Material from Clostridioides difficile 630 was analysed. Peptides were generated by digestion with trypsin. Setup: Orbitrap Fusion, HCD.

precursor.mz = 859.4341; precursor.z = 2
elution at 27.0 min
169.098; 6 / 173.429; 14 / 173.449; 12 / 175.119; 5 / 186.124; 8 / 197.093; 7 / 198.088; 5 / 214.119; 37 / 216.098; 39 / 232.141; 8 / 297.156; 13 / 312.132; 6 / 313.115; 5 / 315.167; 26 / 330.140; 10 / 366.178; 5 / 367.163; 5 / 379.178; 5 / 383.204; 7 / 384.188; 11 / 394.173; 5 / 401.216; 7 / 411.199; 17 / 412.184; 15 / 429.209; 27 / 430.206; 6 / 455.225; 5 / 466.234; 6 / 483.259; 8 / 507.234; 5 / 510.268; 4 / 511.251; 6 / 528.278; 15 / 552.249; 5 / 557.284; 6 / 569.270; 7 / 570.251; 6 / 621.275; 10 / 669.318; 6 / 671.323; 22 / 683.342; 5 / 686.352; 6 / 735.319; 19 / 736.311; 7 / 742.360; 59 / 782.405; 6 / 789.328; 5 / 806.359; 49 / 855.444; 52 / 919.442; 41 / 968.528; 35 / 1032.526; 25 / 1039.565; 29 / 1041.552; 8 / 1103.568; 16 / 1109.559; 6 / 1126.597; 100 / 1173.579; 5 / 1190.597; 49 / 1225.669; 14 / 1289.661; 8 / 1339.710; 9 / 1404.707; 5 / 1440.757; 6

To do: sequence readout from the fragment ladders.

The precursor's neutral mass is 1716.854 Da, given m/z 859.4341 and charge 2+.

Series: y; read from: C-terminus; start: water plus a proton (19.018):
y1 175.119: +156.101 = R
y2 232.141: +57.022 = G
y3 379.178: +147.037 = M(+15.99)
y4 507.234: +128.056 = Q
y5 621.275: +114.041 = N
y6 735.319: +114.044 = N
y7 806.359: +71.040 = A
y8 919.442: +113.083 = L/I
y9 1032.526: +113.084 = L/I
y10 1103.568: +71.042 = A
y11 1190.597: +87.029 = S
y12 1289.661: +99.064 = V
The last y ion falls 428.20 short of MH+, which corresponds to a gap that this step does not resolve

Series: b; read from: N-terminus; start: a proton (1.007):
b2 214.119: +213.112 = perhaps G + R, or N + V (order unknown)
b3 315.167: +101.048 = T
b4 429.209: +114.042 = N
b5 528.278: +99.069 = V
b7 686.352: +158.074 = perhaps A + S, or G + T (order unknown)
b(n) 1339.710: +653.358 = a gap that this step does not resolve
The last b ion falls 360.14 short of MH+ minus water, which corresponds to a gap that this step does not resolve

Sequence with mass gaps: {213.112}TNVSALLANNQM(ox)GR. Read L as L or I.

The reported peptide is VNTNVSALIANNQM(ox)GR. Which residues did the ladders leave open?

Gap 213.112 -> VN (213.111)
Calculated mass 1716.858 Da; observed 1716.854 Da.

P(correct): 99%
Interpreted peaks: y1 at 175.119; y2 at 232.141; y3 at 379.178; y4 at 507.234; y5 at 621.275; y6 at 735.319; y7 at 806.359; y8 at 919.442; y9 at 1032.526; y10 at 1103.568; y11 at 1190.597; y12 at 1289.661; b2 at 214.119; b3 at 315.167; b4 at 429.209; b5 at 528.278; b7 at 686.352; b13 at 1339.710; y6-CH4SO at 671.323; y7-CH4SO at 742.360; y7-NH3 at 789.328; y8-CH4SO at 855.444; y9-CH4SO at 968.528; y10-CH4SO at 1039.565; y11-CH4SO at 1126.597; y11-NH3 at 1173.579; y12-CH4SO at 1225.669; y14-CH4SO at 1440.757; b2-NH3 at 197.093; b3-H2O at 297.156; b4-H2O at 411.199; b4-NH3 at 412.184; b5-H2O at 510.268; b5-NH3 at 511.251; b7-NH3 at 669.318; b8-NH3 at 782.405; a2 at 186.124; a4 at 401.216; int NT-H2O at 198.088; int NT at 216.098; int NTN-H2O at 312.132; int NTN at 330.140